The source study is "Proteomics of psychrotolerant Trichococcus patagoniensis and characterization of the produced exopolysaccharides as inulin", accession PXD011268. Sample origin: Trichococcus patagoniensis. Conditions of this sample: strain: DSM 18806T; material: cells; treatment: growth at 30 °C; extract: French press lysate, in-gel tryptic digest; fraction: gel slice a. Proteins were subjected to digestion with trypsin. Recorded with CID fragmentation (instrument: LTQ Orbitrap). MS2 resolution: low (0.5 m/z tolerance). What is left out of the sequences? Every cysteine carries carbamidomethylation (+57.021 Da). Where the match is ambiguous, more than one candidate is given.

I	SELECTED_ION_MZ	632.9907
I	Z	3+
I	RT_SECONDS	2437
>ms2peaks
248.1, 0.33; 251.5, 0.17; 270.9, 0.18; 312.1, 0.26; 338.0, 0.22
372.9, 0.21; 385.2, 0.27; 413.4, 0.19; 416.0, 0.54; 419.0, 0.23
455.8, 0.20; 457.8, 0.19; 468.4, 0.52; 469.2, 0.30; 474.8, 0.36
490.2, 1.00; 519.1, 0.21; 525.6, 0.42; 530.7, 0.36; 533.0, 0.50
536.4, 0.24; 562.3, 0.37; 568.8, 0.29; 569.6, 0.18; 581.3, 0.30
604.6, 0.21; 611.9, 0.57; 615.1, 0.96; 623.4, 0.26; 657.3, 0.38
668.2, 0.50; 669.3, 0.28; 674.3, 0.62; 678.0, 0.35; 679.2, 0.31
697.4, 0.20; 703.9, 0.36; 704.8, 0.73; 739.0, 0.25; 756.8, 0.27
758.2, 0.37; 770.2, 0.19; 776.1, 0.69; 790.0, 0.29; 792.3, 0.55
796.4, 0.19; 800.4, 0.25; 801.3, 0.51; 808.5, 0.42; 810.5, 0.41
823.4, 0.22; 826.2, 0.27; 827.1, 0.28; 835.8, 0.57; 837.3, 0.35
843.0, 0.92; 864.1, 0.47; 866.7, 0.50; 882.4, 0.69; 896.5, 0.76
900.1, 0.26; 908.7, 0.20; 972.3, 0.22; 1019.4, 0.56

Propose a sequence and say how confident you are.
LVDPDAGASYAYLAETIK
P(correct): 99%

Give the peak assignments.
490.2	y4
615.1	y11^2+
843.0	y16^2+
704.8	b14^2+
674.3	y6
668.2	b7
810.5	b16-18^2+
530.7	b11^2+
837.3	y7
669.3	b7 isotope
826.2	b9
536.4	y9^2+

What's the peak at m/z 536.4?
m/z 536.4, ion y9^2+, the last 9 residues (YAYLAETIK), charge 2+.